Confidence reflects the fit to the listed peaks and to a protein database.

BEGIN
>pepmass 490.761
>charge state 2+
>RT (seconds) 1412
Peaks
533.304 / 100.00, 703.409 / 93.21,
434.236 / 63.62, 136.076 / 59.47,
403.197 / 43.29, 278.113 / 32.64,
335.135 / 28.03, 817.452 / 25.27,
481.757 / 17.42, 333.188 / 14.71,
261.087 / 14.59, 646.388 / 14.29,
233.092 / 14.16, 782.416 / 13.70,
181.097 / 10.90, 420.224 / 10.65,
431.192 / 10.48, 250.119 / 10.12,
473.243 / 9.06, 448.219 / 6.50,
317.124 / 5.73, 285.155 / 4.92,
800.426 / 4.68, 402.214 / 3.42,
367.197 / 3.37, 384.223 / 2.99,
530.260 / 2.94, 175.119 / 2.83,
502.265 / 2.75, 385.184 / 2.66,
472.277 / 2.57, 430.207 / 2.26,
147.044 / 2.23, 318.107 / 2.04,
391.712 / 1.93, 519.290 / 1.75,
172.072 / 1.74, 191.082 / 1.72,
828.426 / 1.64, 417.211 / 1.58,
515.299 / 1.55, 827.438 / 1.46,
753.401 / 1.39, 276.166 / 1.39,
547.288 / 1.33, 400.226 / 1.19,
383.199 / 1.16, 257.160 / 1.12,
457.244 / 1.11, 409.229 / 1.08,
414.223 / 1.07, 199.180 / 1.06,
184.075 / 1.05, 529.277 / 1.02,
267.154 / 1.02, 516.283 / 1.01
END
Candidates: {"YNGLVTGTR": "99%"}
Mods: none
Matched intensity: 82%
Neutral mass: 979.507 Da
Order taken from the database: none
Peaks accounted for:
* 136.076 = Imm-Y
* 172.072 = int. NG
* 175.119 = y1
* 250.119 = a2
* 261.087 = b2-NH3
* 267.154 = y5^2
* 276.166 = y2
* 278.113 = b2
* 285.155 = int. NGL
* 317.124 = b3-H2O
* 318.107 = b3-NH3
* 333.188 = y3
* 335.135 = b3
* 384.223 = int. NGLV
* 400.226 = y8-H2O^2
* 409.229 = y8^2
* 417.211 = y4-NH3
* 420.224 = a4
* 430.207 = b4-H2O
* 431.192 = b4-NH3
* 434.236 = y4
* 448.219 = b4
* 481.757 = precursor-H2O^2
* 515.299 = y5-H2O
* 516.283 = y5-NH3
* 519.290 = a5
* 529.277 = b5-H2O
* 530.260 = b5-NH3
* 533.304 = y5
* 547.288 = b5
* 646.388 = y6
* 703.409 = y7
* 800.426 = y8-NH3
* 817.452 = y8

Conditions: Sample conditions: run type: standard. Peptide fragmentation: HCD. Sample: chemically synthesised peptides.